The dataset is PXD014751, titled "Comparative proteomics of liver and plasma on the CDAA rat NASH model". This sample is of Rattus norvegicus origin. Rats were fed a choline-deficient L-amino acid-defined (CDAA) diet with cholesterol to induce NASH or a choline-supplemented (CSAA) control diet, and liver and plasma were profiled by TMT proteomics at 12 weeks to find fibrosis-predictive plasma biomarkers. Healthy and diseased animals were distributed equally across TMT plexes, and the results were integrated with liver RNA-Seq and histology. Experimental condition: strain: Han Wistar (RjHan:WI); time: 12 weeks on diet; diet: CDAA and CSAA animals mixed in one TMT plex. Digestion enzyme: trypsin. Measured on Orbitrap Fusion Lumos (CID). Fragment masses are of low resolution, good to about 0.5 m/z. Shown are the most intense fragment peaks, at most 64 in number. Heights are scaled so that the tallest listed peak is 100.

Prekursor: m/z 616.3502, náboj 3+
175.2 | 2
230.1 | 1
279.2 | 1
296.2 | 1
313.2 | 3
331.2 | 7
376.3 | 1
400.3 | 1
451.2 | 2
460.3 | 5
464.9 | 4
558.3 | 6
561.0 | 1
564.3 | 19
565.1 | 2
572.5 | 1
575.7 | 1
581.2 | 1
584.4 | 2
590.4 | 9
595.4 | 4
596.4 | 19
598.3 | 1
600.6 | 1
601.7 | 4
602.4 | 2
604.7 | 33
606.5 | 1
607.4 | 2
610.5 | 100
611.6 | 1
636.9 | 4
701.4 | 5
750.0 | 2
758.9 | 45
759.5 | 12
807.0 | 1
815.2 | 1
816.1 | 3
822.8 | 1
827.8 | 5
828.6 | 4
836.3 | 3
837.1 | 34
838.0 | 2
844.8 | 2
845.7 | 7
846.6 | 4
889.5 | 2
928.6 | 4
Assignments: parent-H2O+++ 610.5, b9++ 758.9, b10++ 837.1, b6-NH3++ 564.3, y2 331.2, b8++ 701.4, y7++ 460.3, b7++ 636.9, b4 928.6, b4++ 464.9, y2-H2O 313.2
Match: [TMT6plex]-IK[TMT6plex]VENTEEN[Deamidated]RR
Estimated probability: 99%
Other contenders: -
Modified residues: a TMT 6/10/11-plex tag on the N-terminus, a TMT 6/10/11-plex tag on K2 and deamidation on N9
Formula: C72[13C]8H137N21[15N]2O26
Mass error: -1.4 ppm
Backbone bonds with an ion: 5 of 10
From protein: Fructose-bisphosphate aldolase B (Aldob, P00884)
Protein positions: 47-57
Observed mass: 1846.029 Da